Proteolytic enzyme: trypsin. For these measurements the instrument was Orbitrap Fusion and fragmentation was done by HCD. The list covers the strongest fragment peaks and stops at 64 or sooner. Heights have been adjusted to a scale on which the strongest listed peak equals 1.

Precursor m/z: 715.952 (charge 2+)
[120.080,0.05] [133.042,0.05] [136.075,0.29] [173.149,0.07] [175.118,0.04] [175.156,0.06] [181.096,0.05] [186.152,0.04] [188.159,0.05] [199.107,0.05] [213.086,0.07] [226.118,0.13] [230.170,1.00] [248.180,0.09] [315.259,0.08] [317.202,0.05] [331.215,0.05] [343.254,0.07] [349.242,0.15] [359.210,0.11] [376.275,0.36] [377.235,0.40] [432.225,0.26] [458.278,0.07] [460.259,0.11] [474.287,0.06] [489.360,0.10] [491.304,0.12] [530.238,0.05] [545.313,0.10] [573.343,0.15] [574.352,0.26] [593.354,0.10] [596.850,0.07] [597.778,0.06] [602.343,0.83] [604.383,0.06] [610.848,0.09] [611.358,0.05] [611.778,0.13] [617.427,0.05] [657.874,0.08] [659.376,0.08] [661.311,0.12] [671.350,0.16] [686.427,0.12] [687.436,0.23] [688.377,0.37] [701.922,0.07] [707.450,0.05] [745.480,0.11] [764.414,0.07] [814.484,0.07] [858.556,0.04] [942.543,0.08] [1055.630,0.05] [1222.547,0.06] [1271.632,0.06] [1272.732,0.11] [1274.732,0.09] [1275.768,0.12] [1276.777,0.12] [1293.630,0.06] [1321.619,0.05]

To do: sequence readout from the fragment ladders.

A neutral mass of 1429.889 Da follows from the precursor at m/z 715.952 with charge 2+.

y fragments, read from the C-terminus, starting with one water and one proton (19.018):
y1 376.275: +357.257 = K(+229.16)
y2 489.360: +113.085 = L/I
y4 745.480: +256.120 = perhaps Q + Q
y5 858.556: +113.076 = L/I
MH+ minus the last y ion: 572.34 = a gap of unknown composition

The b series goes from the N-terminus, and its starting value is a proton (1.007):
b1 359.210: +358.203 = E with the terminal +229.16
b2 460.259: +101.049 = T
b3 573.343: +113.084 = L/I
b4 686.427: +113.084 = L/I
b5 814.484: +128.057 = Q
b6 942.543: +128.059 = Q
b7 1055.630: +113.087 = L/I
Taking water and the last b ion from MH+ leaves 357.26 = K(+229.16)

Peptide match [TMT6plex]-ETLIQQLK[TMT6plex]; calc. mass 1429.891 Da. The ladders do not distinguish L from I.

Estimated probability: 98%
Explained peaks: 230.170 [intact tag], 331.215 [a(1)], 359.210 [b(1)], 376.275 [y(1)], 460.259 [b(2)], 489.360 [y(2)], 573.343 [b(3)], 686.427 [b(4)], 745.480 [y(4)], 814.484 [b(5)], 858.556 [y(5)], 942.543 [b(6)], 1055.630 [b(7)]